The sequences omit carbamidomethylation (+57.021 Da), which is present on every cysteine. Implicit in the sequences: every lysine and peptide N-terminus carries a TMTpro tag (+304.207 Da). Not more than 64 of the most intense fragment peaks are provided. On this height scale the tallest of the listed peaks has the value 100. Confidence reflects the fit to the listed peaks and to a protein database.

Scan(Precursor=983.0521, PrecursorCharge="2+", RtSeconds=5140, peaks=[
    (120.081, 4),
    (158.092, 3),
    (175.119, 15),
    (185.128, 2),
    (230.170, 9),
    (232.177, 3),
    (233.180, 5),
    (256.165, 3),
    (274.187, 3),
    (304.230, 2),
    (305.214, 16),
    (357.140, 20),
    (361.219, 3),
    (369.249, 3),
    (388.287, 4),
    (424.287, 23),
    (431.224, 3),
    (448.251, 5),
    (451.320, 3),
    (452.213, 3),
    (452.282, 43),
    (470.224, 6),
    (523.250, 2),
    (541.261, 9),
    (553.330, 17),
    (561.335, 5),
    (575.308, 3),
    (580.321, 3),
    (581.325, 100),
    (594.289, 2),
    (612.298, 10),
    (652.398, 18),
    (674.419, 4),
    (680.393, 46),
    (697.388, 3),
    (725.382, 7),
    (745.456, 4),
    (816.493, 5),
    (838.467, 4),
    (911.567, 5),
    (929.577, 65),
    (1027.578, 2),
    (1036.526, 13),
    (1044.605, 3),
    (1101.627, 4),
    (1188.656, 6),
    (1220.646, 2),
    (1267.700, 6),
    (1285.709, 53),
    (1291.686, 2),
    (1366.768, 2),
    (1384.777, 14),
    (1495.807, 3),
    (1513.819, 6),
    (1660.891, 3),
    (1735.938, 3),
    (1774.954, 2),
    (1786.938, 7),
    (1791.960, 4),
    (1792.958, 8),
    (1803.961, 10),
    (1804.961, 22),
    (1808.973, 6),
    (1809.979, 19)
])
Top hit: FEVPSGDLAALLSSVR [99%]
Chemical formula: C82[13C]7H146N20[15N]2O27
Theoretical neutral mass: 1964.0903 Da
Precursor error: -0.3 ppm
Share of listed intensity explained: 79%
Bond coverage: 15 of 15
Protein's organism: Rattus norvegicus
Marked peaks: 120.08 (imm F), 158.09 (y1-NH3), 175.12 (y1), 185.13 (int LA), 256.17 (int LAA), 274.19 (y2), 305.21 (tag ion), 357.14 (int PSGD), 361.22 (y3), 369.25 (int LAAL), 424.29 (a1), 431.22 (y4-NH3), 448.25 (y4), 452.28 (b1), 470.22 (int PSGDL), 541.26 (int PSGDLA), 553.33 (a2), 561.34 (y5), 581.33 (b2), 652.40 (a3), 674.42 (y6), 680.39 (b3), 745.46 (y7), 816.49 (y8), 911.57 (y9-H2O), 929.58 (y9), 1027.58 (y10-NH3), 1036.53 (b7), 1044.61 (y10), 1101.63 (y11), 1188.66 (y12), 1220.65 (b9), 1267.70 (y13-H2O), 1285.71 (y13), 1291.69 (b10), 1366.77 (y14-H2O), 1384.78 (y14), 1495.81 (y15-H2O), 1513.82 (y15)

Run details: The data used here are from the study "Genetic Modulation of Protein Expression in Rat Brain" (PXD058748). Sample: Rattus norvegicus. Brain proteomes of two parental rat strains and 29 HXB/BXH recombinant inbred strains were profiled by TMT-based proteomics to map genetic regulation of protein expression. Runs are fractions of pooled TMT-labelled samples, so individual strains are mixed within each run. Recorded for this sample: material: whole brain. Protein digestion was performed with trypsin. The spectra come from Orbitrap Fusion, and fragmentation was by HCD.